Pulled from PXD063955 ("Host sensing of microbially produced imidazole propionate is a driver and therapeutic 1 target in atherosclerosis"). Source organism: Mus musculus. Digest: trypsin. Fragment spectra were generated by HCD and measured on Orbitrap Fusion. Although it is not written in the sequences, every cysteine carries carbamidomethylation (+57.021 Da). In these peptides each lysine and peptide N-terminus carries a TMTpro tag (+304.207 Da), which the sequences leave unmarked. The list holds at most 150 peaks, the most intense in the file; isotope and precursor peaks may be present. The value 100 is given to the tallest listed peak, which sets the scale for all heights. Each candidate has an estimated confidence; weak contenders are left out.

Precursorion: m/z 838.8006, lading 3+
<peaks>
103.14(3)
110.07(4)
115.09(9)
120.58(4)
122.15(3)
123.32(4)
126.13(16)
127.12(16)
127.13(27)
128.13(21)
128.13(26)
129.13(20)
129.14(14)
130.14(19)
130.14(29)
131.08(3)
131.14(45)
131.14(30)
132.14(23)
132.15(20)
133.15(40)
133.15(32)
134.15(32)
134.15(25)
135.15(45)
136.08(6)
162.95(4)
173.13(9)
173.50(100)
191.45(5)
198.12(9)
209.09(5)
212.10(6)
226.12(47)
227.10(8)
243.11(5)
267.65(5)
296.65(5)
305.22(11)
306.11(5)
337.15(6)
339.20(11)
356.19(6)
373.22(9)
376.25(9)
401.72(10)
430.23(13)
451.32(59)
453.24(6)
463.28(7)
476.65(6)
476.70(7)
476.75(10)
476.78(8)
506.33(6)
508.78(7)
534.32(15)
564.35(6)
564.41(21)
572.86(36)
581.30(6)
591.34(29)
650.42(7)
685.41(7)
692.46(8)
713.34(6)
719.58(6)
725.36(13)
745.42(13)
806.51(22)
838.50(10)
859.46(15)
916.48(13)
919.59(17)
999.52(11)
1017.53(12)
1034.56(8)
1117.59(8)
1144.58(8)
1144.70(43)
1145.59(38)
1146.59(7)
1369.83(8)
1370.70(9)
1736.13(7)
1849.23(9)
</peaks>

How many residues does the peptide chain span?
Length: 20 residues.

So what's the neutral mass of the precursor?
Multiplying (m/z − 1.00728) by 3 gives a neutral mass of 2513.380 Da.

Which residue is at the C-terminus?
It is lysine (K).

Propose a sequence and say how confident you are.
ASAGPGGGGTQPQPQLNQLK
Chance of being right: 0.99

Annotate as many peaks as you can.
126.13 [reporter] | 127.12 [reporter] | 127.13 [reporter] | 128.13 [reporter] | 128.13 [reporter] | 129.13 [reporter] | 129.14 [reporter] | 130.14 [reporter] | 130.14 [reporter] | 131.14 [reporter] | 131.14 [reporter] | 132.14 [reporter] | 132.15 [reporter] | 133.15 [reporter] | 133.15 [reporter] | 134.15 [reporter] | 134.15 [reporter] | 135.15 [reporter] | 198.12 [QP-CO internal] | 212.10 [GPG internal] | 226.12 [QP internal] | 243.11 [NQ internal] | 305.22 [intact tag] | 339.20 [PQL internal] | 356.19 [QLN internal] | 376.25 [b_1] | 451.32 [y_1] | 453.24 [PQLN internal] | 463.28 [b_2] | 506.33 [a_3] | 534.32 [b_3] | 564.41 [y_2] | 572.86 [y_7^2] | 581.30 [PQLNQ internal] | 591.34 [b_4] | 685.41 [y_9^2] | 692.46 [y_3] | 745.42 [b_6] | 806.51 [y_4] | 859.46 [b_8] | 916.48 [b_9] | 919.59 [y_5] | 999.52 [b_10-H2O] | 1017.53 [b_10] | 1144.70 [y_7] | 1145.59 [b_11] | 1146.59 [b_11 13C] | 1369.83 [y_9] | 1370.70 [b_13]

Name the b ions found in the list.
b1, b2, b3, b4, b6, b8, b9, b10, b11 and b13.